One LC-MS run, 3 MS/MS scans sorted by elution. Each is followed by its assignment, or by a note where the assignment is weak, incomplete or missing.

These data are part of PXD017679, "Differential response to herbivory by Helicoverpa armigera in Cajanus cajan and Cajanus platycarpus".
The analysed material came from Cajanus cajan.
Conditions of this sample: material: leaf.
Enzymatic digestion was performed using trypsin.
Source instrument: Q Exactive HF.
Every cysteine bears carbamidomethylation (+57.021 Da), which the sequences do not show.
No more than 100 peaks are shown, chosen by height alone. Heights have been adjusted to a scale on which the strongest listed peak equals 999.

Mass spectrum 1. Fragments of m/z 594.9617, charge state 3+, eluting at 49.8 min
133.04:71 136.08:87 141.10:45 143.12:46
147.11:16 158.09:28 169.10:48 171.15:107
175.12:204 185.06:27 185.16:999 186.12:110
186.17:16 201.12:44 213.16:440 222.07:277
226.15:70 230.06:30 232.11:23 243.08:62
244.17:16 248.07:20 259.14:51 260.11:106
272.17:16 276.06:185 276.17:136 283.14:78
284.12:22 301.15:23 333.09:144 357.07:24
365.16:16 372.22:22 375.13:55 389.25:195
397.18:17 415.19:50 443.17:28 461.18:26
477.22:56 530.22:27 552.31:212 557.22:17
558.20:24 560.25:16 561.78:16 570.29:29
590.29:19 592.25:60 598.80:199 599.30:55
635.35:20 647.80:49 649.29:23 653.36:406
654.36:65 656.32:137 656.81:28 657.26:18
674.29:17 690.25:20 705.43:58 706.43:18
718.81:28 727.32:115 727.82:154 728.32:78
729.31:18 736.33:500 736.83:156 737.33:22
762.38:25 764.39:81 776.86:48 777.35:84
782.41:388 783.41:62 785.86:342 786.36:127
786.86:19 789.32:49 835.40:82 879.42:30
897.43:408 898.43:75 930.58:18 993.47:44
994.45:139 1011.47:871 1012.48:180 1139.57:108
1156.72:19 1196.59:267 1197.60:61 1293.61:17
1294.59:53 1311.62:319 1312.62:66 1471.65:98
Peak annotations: none made
Interpretation: no confident match

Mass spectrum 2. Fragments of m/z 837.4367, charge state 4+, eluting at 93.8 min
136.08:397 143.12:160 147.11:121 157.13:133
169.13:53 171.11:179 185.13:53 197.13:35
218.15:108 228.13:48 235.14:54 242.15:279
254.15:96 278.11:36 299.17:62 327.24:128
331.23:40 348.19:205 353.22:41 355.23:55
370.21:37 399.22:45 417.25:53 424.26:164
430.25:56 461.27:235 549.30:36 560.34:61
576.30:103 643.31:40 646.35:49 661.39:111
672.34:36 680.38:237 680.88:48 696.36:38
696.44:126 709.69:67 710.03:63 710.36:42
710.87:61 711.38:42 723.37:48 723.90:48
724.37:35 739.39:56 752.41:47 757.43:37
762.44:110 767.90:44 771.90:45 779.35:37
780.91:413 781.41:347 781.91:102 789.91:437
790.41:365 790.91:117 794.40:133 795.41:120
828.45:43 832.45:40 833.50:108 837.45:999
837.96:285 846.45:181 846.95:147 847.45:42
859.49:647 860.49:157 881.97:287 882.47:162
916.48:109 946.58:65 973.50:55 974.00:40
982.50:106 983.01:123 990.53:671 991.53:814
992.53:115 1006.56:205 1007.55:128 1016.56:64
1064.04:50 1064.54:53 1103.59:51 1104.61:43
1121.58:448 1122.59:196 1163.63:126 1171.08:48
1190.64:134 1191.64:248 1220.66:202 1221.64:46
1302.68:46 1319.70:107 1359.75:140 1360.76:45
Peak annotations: y1 +K = 147.11, y3 +NS = 348.19, y4 +I = 461.27, y5 +V = 560.34, y6 +T = 661.39, y7 +T = 762.44, y8 +P = 859.49, y8++ = 430.25, y9 +F = 1006.56, y10 +D = 1121.58, y11 +V = 1220.66, b13 = 1319.70, b13-NH3 = 1302.68, int(GGI) = 228.13, int(GAI) = 242.15, int(AGGI) = 299.17, int(PTTV) = 399.22, immonium Y = 136.08, y8 isotope = 860.49, y9 isotope = 1007.55, y10 isotope = 1122.59
Interpretation: RAGGIGLVHITDEEGAIASNYVDFPTTVINSK with an M+2 precursor - very likely
Molecular formula: C147H234N40O49
Share of listed intensity explained: 27%
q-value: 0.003
Species: Cajanus cajan

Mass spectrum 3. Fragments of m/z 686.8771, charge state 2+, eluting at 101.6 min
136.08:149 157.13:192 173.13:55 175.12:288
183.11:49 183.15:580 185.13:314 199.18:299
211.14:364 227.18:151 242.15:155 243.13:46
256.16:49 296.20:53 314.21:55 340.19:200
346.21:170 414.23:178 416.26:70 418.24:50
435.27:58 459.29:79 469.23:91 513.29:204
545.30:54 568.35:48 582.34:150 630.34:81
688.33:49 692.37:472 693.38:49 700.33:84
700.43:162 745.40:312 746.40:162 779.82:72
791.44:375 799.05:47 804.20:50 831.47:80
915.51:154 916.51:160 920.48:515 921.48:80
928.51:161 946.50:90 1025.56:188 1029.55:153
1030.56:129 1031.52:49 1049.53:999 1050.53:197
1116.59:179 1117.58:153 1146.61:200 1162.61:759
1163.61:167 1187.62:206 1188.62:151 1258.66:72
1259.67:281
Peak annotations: y1 +R = 175.12, y3 +FL = 435.27, y4 +F = 582.34, y5 +Y = 745.40, y7 +GL = 915.51, y8 +N = 1029.55, y9 +S = 1116.59, y10 +A = 1187.62, y11 +A = 1258.66, b2 +LA = 185.13, b3 +A = 256.16, y3-NH3 = 418.24, a2 = 157.13, immonium Y = 136.08, y5 isotope = 746.40, y7 isotope = 916.51, y8 isotope = 1030.56, y9 isotope = 1117.58, y10 isotope = 1188.62, y11 isotope = 1259.67
Interpretation: LAASNGLYFFLR with an M+1 precursor - near certain
Molecular formula: C66H98N16O16
Share of listed intensity explained: 30%
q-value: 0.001
Species: Cajanus cajan